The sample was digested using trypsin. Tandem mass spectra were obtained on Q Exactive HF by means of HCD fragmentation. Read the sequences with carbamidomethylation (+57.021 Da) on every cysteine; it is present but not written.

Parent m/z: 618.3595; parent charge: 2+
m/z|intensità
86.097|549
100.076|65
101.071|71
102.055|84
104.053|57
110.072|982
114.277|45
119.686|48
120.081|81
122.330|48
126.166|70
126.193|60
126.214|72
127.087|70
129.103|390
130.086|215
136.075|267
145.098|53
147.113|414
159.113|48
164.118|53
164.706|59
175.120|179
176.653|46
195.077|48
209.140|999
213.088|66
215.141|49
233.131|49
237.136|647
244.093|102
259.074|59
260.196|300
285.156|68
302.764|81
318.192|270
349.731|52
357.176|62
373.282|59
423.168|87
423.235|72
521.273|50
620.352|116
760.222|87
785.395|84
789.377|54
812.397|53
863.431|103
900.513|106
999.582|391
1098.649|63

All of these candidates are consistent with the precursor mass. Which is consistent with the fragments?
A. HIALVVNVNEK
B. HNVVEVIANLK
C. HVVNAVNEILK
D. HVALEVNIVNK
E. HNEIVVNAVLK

C fits best. Number of matched b and y ions: 2 for A, 3 for B, 10 for C, 4 for D and 3 for E.

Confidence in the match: almost certain
Annotated peaks:
147.113 → y1
260.196 → y2
373.282 → y3
900.513 → y8
999.582 → y9
1098.649 → y10
237.136 → b2
521.273 → b5
620.352 → b6
863.431 → b8
129.103 → y1-H2O
130.086 → y1-NH3
318.192 → b3-H2O
209.140 → a2
244.093 → int. NE
285.156 → int. VNA
357.176 → int. NEI
86.097 → Imm-L/I
102.055 → Imm-E
110.072 → Imm-H